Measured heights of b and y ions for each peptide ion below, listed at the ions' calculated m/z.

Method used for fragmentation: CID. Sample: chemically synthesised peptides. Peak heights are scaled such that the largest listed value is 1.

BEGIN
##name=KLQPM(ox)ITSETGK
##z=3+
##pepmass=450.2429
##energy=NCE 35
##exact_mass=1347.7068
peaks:
moz 147.113 int 0.006 ann y1
moz 153.095 int 0.002 ann y3++
moz 185.626 int 0.004 ann b3++
moz 204.134 int 0.012 ann y2
moz 234.152 int 0.016 ann b4++
moz 242.186 int 0.057 ann b2
moz 305.182 int 0.046 ann y3
moz 307.670 int 0.345 ann b5++
moz 311.656 int 0.184 ann y6++
moz 364.212 int 0.127 ann b6++
moz 368.198 int 0.049 ann y7++
moz 370.245 int 0.534 ann b3
moz 414.736 int 0.591 ann b7++
moz 434.225 int 0.095 ann y4
moz 441.715 int 0.098 ann y8++
moz 458.252 int 0.017 ann b8++
moz 467.298 int 0.062 ann b4
moz 490.242 int 1.000 ann y9++
moz 521.257 int 0.682 ann y5
moz 554.271 int 0.091 ann y10++
moz 573.297 int 0.025 ann b10++
moz 601.808 int 0.048 ann b11++
moz 610.813 int 0.019 ann y11++
moz 614.333 int 0.328 ann b5
moz 622.304 int 0.571 ann y6
moz 727.417 int 0.145 ann b6
moz 735.388 int 0.217 ann y7
moz 828.465 int 0.019 ann b7
moz 882.424 int 0.002 ann y8
moz 915.497 int 0.001 ann b8
moz 979.477 int 0.003 ann y9
END

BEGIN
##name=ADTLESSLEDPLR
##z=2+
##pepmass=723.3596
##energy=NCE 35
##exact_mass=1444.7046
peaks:
moz 288.119 int 0.084 ann b3
moz 288.203 int 0.084 ann y2
moz 385.256 int 0.519 ann y3
moz 401.203 int 0.113 ann b4
moz 415.224 int 0.028 ann y7++
moz 500.283 int 0.678 ann y4
moz 523.262 int 0.033 ann y9++
moz 530.246 int 0.328 ann b5
moz 617.278 int 0.222 ann b6
moz 629.325 int 0.723 ann y5
moz 630.328 int 0.350 ann y11++
moz 704.310 int 0.128 ann b7
moz 742.409 int 0.344 ann y6
moz 817.394 int 0.305 ann b8
moz 829.441 int 0.396 ann y7
moz 916.473 int 1.000 ann y8
moz 946.436 int 0.348 ann b9
moz 1045.516 int 0.595 ann y9
moz 1061.463 int 0.365 ann b10
moz 1158.516 int 0.060 ann b11
moz 1158.600 int 0.060 ann y10
moz 1259.648 int 0.017 ann y11
moz 1271.600 int 0.173 ann b12
END

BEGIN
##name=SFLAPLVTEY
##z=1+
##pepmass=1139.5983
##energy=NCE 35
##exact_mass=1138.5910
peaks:
moz 348.192 int 0.018 ann b3
moz 412.171 int 0.023 ann y3
moz 419.229 int 0.039 ann b4
moz 511.240 int 0.019 ann y4
moz 516.282 int 0.018 ann b5
moz 624.324 int 0.004 ann y5
moz 629.366 int 0.121 ann b6
moz 721.377 int 1.000 ann y6
moz 728.434 int 0.507 ann b7
moz 792.414 int 0.254 ann y7
moz 829.482 int 0.170 ann b8
moz 905.498 int 0.082 ann y8
moz 958.524 int 0.408 ann b9
moz 1052.566 int 0.001 ann y9
END

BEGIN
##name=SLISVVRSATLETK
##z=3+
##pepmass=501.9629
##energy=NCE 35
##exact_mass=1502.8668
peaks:
moz 147.113 int 0.001 ann y1
moz 189.105 int 0.001 ann y3++
moz 201.123 int 0.110 ann b2
moz 248.160 int 0.013 ann y2
moz 296.171 int 0.003 ann y5++
moz 314.207 int 0.039 ann b3
moz 331.690 int 0.001 ann y6++
moz 375.206 int 0.001 ann y7++
moz 377.203 int 0.003 ann y3
moz 378.242 int 0.026 ann b7++
moz 401.239 int 0.011 ann b4
moz 421.758 int 0.005 ann b8++
moz 453.256 int 0.012 ann y8++
moz 457.277 int 0.025 ann b9++
moz 490.287 int 0.023 ann y4
moz 507.801 int 0.001 ann b10++
moz 552.325 int 0.025 ann y10++
moz 564.343 int 0.003 ann b11++
moz 591.335 int 0.038 ann y5
moz 595.841 int 0.229 ann y11++
moz 599.376 int 0.002 ann b6
moz 652.383 int 1.000 ann y12++
moz 662.372 int 0.003 ann y6
moz 679.388 int 0.003 ann b13++
moz 708.925 int 0.003 ann y13++
moz 749.404 int 0.019 ann y7
moz 755.477 int 0.001 ann b7
moz 842.509 int 0.001 ann b8
moz 905.505 int 0.001 ann y8
moz 913.547 int 0.002 ann b9
moz 1014.594 int 0.001 ann b10
END

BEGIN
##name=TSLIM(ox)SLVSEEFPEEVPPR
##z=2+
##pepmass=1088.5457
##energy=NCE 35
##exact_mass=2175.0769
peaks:
moz 369.224 int 0.437 ann y3
moz 415.255 int 0.007 ann b4
moz 468.293 int 0.093 ann y4
moz 550.275 int 0.011 ann y9++
moz 562.291 int 0.029 ann b5
moz 597.336 int 0.047 ann y5
moz 649.323 int 0.019 ann b6
moz 658.312 int 0.009 ann y11++
moz 726.378 int 0.069 ann y6
moz 762.407 int 0.089 ann b7
moz 764.388 int 0.014 ann y13++
moz 823.431 int 1.000 ann y7
moz 861.475 int 0.223 ann b8
moz 881.422 int 0.022 ann y15++
moz 937.964 int 0.018 ann y16++
moz 948.507 int 0.054 ann b9
moz 970.499 int 0.484 ann y8
moz 1038.022 int 0.028 ann y18++
moz 1077.550 int 0.018 ann b10
moz 1099.542 int 0.200 ann y9
moz 1206.592 int 0.206 ann b11
moz 1228.584 int 0.146 ann y10
moz 1315.616 int 0.650 ann y11
moz 1353.661 int 0.389 ann b12
moz 1414.685 int 0.240 ann y12
moz 1450.713 int 0.003 ann b13
moz 1527.769 int 0.030 ann y13
moz 1579.756 int 0.029 ann b14
moz 1614.801 int 0.083 ann y14
moz 1708.799 int 0.050 ann b15
moz 1761.836 int 0.046 ann y15
moz 1807.867 int 0.520 ann b16
moz 1874.920 int 0.005 ann y16
moz 1904.920 int 0.014 ann b17
moz 1988.005 int 0.004 ann y17
END

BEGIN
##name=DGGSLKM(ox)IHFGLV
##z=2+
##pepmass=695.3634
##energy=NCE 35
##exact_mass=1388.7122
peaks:
moz 230.077 int 0.013 ann b3
moz 231.170 int 0.015 ann y2
moz 288.192 int 0.013 ann y3
moz 317.109 int 0.030 ann b4
moz 343.205 int 0.007 ann y6++
moz 353.165 int 0.008 ann b7++
moz 430.193 int 0.043 ann b5
moz 435.260 int 0.097 ann y4
moz 478.237 int 0.175 ann b9++
moz 537.312 int 0.098 ann y9++
moz 551.771 int 0.276 ann b10++
moz 558.288 int 0.051 ann b6
moz 572.319 int 0.198 ann y5
moz 580.282 int 0.437 ann b11++
moz 580.828 int 0.437 ann y10++
moz 609.339 int 0.044 ann y11++
moz 636.824 int 1.000 ann b12++
moz 637.850 int 0.581 ann y12++
moz 685.403 int 0.028 ann y6
moz 705.324 int 0.031 ann b7
moz 818.408 int 0.125 ann b8
moz 832.439 int 0.098 ann y7
moz 955.467 int 0.232 ann b9
moz 960.534 int 0.078 ann y8
moz 1073.618 int 0.040 ann y9
moz 1102.535 int 0.022 ann b10
moz 1159.556 int 0.012 ann b11
moz 1160.650 int 0.016 ann y10
moz 1217.671 int 0.002 ann y11
moz 1272.641 int 0.001 ann b12
moz 1274.693 int 0.002 ann y12
END

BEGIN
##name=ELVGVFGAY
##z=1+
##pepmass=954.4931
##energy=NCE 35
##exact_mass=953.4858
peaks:
moz 310.140 int 0.004 ann y3
moz 342.202 int 0.016 ann b3
moz 399.224 int 0.050 ann b4
moz 457.208 int 0.148 ann y4
moz 498.292 int 0.155 ann b5
moz 556.277 int 0.029 ann y5
moz 613.298 int 0.143 ann y6
moz 645.361 int 0.214 ann b6
moz 702.382 int 0.129 ann b7
moz 712.366 int 0.172 ann y7
moz 773.419 int 1.000 ann b8
moz 825.451 int 0.006 ann y8
END